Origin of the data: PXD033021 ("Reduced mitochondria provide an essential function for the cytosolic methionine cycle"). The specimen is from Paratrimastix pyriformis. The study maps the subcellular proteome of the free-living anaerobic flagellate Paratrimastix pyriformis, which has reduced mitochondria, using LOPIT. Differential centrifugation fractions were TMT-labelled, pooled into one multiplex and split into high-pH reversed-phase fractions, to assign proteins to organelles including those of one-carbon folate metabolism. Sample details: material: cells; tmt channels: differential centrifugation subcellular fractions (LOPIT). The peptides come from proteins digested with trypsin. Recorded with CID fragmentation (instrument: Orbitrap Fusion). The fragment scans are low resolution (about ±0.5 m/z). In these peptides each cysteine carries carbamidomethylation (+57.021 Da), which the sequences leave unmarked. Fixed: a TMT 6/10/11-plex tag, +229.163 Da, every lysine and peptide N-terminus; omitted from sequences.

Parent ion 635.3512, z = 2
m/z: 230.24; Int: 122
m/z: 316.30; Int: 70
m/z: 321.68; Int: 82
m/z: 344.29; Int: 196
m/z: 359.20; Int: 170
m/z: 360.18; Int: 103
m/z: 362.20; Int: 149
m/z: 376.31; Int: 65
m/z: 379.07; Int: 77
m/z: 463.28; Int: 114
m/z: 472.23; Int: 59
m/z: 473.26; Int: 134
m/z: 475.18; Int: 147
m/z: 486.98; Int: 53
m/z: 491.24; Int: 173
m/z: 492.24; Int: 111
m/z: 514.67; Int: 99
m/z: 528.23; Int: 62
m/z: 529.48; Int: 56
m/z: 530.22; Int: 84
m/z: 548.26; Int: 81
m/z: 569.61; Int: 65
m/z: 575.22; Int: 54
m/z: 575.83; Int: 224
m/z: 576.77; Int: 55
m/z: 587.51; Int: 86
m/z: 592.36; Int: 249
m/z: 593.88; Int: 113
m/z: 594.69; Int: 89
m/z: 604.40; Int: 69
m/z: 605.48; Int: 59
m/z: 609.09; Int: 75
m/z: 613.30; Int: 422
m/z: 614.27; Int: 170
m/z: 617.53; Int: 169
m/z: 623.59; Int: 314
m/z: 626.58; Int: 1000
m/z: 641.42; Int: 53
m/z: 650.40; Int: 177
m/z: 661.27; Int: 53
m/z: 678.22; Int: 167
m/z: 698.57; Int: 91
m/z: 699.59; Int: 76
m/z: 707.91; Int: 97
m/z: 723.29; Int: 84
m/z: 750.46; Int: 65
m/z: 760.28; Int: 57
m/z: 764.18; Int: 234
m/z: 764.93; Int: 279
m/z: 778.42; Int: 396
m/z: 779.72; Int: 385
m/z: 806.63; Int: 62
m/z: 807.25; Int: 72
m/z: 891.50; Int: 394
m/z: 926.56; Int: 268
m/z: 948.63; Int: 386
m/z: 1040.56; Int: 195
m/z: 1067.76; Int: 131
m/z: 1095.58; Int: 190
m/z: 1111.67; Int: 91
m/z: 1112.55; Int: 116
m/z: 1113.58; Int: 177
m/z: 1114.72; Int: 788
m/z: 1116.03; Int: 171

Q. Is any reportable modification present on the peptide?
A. No, none.

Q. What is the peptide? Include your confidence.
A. NFTWLGFR
Probability correct: 0.99

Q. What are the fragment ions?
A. 379.07 y3 +GFR, 678.22 y5 +WL, 779.72 y6 +T, 926.56 y7 +F, 344.29 b1 +N, 491.24 b2 +F, 592.36 b3 +T, 778.42 b4 +W, 891.50 b5 +L, 948.63 b6 +G, 1095.58 b7 +F, 362.20 y3-NH3, 661.27 y5-NH3, 473.26 b2-H2O, 575.22 b3-NH3, 760.28 b4-H2O, 316.30 a1, 463.28 a2, 750.46 a4, 626.58 precursor-H2O²⁺

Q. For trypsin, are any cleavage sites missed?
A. None were missed.

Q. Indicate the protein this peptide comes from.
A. Dynein heavy chain, cytoplasmic (PAPYR_1884, A0ABQ8UVI2), residues 668 to 675.

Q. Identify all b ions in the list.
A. b1, b2, b3, b4, b5, b6 and b7.

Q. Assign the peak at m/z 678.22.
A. m/z: 678.22 | Ion: y5 | Description: the last 5 residues (WLGFR), charge 1+